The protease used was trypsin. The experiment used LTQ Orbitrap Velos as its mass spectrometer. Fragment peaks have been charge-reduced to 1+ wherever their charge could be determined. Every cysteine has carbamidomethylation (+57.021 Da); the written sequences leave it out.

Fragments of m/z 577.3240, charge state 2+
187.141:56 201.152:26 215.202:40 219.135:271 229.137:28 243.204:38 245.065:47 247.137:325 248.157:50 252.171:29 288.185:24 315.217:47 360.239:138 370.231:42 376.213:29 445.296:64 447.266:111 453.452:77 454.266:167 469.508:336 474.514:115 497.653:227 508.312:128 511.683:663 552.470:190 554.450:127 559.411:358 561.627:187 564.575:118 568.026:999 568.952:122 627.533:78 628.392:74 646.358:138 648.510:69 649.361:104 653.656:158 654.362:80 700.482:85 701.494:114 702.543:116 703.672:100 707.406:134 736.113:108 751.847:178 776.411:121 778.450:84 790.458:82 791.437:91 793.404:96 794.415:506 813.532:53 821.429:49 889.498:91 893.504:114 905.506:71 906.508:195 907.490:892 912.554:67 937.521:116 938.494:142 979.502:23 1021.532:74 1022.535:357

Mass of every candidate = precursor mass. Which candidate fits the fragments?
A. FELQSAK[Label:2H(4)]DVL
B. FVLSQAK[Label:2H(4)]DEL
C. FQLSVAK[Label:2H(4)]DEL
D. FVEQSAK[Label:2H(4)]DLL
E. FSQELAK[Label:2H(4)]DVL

B
Looking at matched b and y ions, we get 1 for A, 11 for B, 5 for C, 6 for D and 1 for E.

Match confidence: near certain
Peaks accounted for: 707.406 is y6 | 794.415 is y7 | 907.490 is y8 | 454.266 is y8²⁺ | 247.137 is b2 | 360.239 is b3 | 447.266 is b4 | 646.358 is b6 | 778.450 is b7 | 893.504 is b8 | 1022.535 is b9 | 776.411 is y7-H2O | 889.498 is y8-H2O | 229.137 is b2-H2O